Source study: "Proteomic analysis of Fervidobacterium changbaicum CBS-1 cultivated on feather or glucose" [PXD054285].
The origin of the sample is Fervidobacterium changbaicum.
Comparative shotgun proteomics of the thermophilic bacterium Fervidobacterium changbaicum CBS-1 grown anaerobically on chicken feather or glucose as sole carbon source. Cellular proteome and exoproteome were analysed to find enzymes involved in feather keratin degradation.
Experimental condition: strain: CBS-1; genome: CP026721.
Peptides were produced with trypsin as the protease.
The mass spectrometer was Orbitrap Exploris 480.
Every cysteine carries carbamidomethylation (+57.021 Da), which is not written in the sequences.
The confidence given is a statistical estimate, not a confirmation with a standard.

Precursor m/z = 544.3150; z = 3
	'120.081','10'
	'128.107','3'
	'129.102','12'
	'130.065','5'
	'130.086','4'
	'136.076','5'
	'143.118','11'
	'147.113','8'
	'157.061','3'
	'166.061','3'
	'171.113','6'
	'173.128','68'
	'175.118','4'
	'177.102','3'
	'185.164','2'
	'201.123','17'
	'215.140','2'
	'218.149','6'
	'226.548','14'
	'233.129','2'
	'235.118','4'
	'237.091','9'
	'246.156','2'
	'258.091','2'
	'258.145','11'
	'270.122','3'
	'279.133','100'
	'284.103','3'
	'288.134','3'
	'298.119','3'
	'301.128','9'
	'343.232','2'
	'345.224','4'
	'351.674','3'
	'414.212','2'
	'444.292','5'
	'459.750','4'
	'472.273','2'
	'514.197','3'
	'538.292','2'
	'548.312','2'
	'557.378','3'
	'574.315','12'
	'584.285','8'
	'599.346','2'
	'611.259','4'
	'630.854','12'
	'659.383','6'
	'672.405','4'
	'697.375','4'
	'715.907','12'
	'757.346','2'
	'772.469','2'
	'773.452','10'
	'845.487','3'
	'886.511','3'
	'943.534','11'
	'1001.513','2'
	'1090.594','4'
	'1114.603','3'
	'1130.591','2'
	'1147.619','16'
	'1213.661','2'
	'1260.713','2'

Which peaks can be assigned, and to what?
120.08 = immonium F, 129.10 = y1-H2O, 130.09 = y1-NH3, 143.12 = int. GI-CO, 147.11 = y1, 171.11 = int. GI, 173.13 = a2, 201.12 = b2, 218.15 = y2, 258.15 = b3, 472.27 = y9 2+, 574.32 = y11 2+, 630.85 = y12 2+, 659.38 = y6, 715.91 = y14 2+, 772.47 = y7, 886.51 = y8, 943.53 = y9, 1090.59 = y10, 1130.59 = y11-NH3, 1147.62 = y11, 1260.71 = y12

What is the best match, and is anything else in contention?
1. TVGIIGFGNIGREVAK (very strong, 99%)

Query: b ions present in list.
b2 and b3.

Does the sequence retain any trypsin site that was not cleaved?
Uncut after R12; total 1.